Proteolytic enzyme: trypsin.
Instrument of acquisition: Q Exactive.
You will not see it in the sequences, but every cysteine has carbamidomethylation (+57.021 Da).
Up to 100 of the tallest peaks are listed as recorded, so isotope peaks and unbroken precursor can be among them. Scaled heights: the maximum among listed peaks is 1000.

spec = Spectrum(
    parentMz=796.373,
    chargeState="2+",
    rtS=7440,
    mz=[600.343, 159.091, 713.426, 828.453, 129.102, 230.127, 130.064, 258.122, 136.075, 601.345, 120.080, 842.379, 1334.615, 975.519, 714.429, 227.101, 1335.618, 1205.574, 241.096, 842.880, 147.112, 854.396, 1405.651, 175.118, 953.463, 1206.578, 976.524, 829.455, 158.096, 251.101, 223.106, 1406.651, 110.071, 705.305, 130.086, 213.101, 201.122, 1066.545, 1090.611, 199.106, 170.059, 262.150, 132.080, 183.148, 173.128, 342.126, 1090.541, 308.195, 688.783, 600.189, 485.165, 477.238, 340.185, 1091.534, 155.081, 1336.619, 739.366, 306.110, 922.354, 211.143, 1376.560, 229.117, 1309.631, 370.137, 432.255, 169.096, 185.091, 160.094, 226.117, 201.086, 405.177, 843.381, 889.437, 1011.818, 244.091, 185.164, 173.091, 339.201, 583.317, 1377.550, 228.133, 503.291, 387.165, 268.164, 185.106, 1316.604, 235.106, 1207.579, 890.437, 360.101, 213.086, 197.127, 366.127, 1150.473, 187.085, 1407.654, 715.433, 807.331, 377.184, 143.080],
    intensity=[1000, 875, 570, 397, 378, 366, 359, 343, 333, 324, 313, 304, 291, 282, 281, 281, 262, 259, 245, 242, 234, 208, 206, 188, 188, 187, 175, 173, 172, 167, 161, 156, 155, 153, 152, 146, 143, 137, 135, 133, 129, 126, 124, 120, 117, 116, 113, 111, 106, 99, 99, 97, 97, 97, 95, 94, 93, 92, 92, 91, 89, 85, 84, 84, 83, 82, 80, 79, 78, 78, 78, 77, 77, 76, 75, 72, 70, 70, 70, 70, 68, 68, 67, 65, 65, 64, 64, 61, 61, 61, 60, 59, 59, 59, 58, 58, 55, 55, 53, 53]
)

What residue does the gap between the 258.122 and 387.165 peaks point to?
The gap comes to 129.043. The residue that fits is glutamate (E), residue mass 129.043.

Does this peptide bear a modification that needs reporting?
No, nothing to report.

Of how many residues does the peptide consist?
A total of 14 residues.

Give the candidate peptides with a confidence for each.
WAEDDFDLPAGLSR - secure

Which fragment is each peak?
175.12 y1, 262.15 y2, 432.26 y4, 503.29 y5, 600.34 y6, 713.43 y7, 828.45 y8, 975.52 y9, 1090.54 y10, 1205.57 y11, 1334.62 y12, 1405.65 y13, 258.12 b2, 387.17 b3, 583.32 y6-NH3, 1316.60 y12-H2O, 230.13 a2, 169.10 internal PA, 173.09 internal AE-CO, 173.13 internal LS-CO, 183.15 internal LP-CO, 201.09 internal AE, 201.12 internal LS, 211.14 internal LP, 226.12 internal PAG, 229.12 internal DL, 339.20 internal LPAG, 360.10 internal EDD, 120.08 imm. F, 159.09 imm. W, 160.09 imm. W iso1, 601.35 y6 iso1, 714.43 y7 iso1, 715.43 y7 iso2, 829.46 y8 iso1, 976.52 y9 iso1, 1206.58 y11 iso1, 1207.58 y11 iso2, 1335.62 y12 iso1, 1336.62 y12 iso2, 1406.65 y13 iso1, 1407.65 y13 iso2